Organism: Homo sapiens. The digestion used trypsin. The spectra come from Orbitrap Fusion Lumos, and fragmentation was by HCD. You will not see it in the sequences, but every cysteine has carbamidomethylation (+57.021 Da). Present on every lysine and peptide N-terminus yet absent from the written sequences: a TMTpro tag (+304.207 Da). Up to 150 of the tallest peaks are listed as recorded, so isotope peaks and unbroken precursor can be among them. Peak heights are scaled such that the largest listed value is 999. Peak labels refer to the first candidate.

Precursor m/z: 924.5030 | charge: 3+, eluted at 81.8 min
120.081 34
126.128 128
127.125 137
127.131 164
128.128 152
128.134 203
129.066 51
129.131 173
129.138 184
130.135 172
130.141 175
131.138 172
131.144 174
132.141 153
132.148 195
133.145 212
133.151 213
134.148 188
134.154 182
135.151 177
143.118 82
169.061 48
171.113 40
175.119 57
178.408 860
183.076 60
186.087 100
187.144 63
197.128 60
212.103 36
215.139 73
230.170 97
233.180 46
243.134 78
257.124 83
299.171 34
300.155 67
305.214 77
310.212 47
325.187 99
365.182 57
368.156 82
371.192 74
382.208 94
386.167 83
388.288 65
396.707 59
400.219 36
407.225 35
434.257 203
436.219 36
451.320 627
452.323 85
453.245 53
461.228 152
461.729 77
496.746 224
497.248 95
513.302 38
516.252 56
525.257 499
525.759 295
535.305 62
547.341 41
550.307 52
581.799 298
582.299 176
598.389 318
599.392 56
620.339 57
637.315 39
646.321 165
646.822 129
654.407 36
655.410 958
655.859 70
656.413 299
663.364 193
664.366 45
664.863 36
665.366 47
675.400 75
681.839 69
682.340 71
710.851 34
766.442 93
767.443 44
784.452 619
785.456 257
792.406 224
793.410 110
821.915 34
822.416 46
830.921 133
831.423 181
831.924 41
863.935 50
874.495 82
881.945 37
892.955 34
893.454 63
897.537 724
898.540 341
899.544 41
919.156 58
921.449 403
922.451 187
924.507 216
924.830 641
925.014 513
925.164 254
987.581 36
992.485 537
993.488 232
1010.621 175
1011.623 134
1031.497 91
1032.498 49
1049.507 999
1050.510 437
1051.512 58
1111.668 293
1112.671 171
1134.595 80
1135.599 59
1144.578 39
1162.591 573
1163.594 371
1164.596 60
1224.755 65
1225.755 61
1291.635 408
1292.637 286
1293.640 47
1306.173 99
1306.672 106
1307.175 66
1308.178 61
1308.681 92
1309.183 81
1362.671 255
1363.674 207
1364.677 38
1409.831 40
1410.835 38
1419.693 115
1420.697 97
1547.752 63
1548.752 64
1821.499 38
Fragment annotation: y1 +K = 451.320, y2 +F = 598.389, y3 +G = 655.410, y4 +E = 784.452, y5 +I = 897.537, y6 +I = 1010.621, y7 +T = 1111.668, y8 +L = 1224.755, y10 +GQ = 1409.831, b1 +E = 434.257, b2 +T = 535.305, b3 +Q = 663.364, b4 +E = 792.406, b5 +E = 921.449, b6 +A = 992.485, b7 +G = 1049.507, b8 +I = 1162.591, b9 +E = 1291.635, b10 +A = 1362.671, b11 +G = 1419.693, b12 +Q = 1547.752, y4-H2O = 766.442, b7-H2O = 1031.497, b8-H2O = 1144.578, a5 = 893.454, a8 = 1134.595, p+++ = 924.507, internal-AG = 129.066, internal-GI-CO = 143.118, internal-GI = 171.113, internal-GQ = 186.087, internal-LT-CO = 187.144, internal-LT-H2O = 197.128, internal-LT = 215.139, internal-IE = 243.134, internal-AGQ = 257.124, internal-GQL = 299.171, internal-GIE = 300.155, internal-EAGI = 371.192, internal-EAGQ = 386.167, internal-GQLT = 400.219, Imm-F = 120.081, intact tag = 305.214, reporter = 126.128, reporter = 127.125, reporter = 127.131, reporter = 128.128, reporter = 128.134, reporter = 129.131, reporter = 129.138, reporter = 130.135, reporter = 130.141, reporter = 131.138, reporter = 131.144, reporter = 132.141, reporter = 132.148, reporter = 133.145, reporter = 133.151, reporter = 134.148, reporter = 134.154, reporter = 135.151, y1 13C = 452.323, y2 13C = 599.392, y3 13C = 656.413, b3 13C = 664.366, y4-H2O 13C = 767.443, y4 13C = 785.456, b4 13C = 793.410, y5 13C = 898.540, y5 13C2 = 899.544, b5 13C = 922.451, b6 13C = 993.488, y6 13C = 1011.623, b7-H2O 13C = 1032.498, b7 13C = 1050.510, b7 13C2 = 1051.512, y7 13C = 1112.671, a8 13C = 1135.599, b8 13C = 1163.594, b8 13C2 = 1164.596, y8 13C = 1225.755, b9 13C = 1292.637, b9 13C2 = 1293.640, b10 13C = 1363.674, b10 13C2 = 1364.677, y10 13C = 1410.835, b11 13C = 1420.697, b12 13C = 1548.752
Top hit: ETQEEAGIEAGQLTIIEGFK
Assignment confidence: high
Other contenders: -
Error: -0.5 ppm; Bond coverage: 19 of 19; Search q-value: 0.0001; Taxon: Homo sapiens; Neutral mass: 2770.487 Da